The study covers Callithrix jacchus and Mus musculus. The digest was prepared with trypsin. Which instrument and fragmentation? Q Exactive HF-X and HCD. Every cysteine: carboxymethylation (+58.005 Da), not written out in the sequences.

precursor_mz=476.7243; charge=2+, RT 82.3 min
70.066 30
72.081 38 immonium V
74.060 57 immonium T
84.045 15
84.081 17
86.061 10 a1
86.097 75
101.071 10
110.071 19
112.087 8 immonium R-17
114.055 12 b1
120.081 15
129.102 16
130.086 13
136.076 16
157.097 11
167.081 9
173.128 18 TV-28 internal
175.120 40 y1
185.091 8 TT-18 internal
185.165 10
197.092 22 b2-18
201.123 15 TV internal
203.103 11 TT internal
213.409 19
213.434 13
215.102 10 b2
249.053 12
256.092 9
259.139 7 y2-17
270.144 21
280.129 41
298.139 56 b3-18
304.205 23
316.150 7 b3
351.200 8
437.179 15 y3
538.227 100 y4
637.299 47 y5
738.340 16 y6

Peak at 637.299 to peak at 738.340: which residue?
The peaks are 101.041 apart, matching threonine (T) with residue mass 101.048.

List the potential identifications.
1. [Acetyl]-ATTVTCTR | 99%

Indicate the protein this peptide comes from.
Calcium/calmodulin-dependent protein kinase type II subunit beta (Camk2b, P28652, Mus musculus), residues 2 to 9 (shared; other genes: 1).